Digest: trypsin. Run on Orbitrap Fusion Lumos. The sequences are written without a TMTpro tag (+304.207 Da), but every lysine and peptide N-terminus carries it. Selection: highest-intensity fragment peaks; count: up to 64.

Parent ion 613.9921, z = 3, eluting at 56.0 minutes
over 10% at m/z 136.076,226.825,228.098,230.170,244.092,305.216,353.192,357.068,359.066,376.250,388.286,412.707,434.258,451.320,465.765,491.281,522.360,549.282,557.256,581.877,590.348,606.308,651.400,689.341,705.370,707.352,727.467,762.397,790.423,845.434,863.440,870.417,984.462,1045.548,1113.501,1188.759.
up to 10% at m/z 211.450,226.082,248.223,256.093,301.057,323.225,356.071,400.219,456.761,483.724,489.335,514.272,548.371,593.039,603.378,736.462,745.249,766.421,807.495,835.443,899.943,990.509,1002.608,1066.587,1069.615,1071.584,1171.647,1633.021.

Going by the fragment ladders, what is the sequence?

Precursor at m/z 613.9921 and 3+, hence neutral mass 1838.954 Da.

b ladder (N-terminus first), start = proton (1.007):
b1 434.258: +433.251 = E with the terminal +304.21
b2 549.282: +115.024 = a mass that would fit D
b3 606.308: +57.026 = G
b4 707.352: +101.044 = T
b5 870.417: +163.065 = Y
b6 984.462: +114.045 = N
b7 1113.501: +129.039 = E
Between the last b ion and the whole peptide (MH+ - H2O): 708.45 = an unresolved gap

Putting the steps together: E[115.024]GTYNE[708.45]. This is not a full sequence.

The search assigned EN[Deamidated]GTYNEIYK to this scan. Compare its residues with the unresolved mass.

115.024 = N[Deamidated] (calculated 115.027)
708.45 = IYK[TMTpro] (calculated 708.450)
Total: 1838.955 Da calculated, 1838.954 Da from the precursor.

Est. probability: 99%
Annotated peaks:
| m/z | ion |
|---|---|
| 451.320 | y1 |
| 727.467 | y3 |
| 434.258 | b1 |
| 549.282 | b2 |
| 606.308 | b3 |
| 707.352 | b4 |
| 870.417 | b5 |
| 984.462 | b6 |
| 1113.501 | b7 |
| 689.341 | b4-H2O |
| 136.076 | Imm-Y |
| 305.216 | tag ion |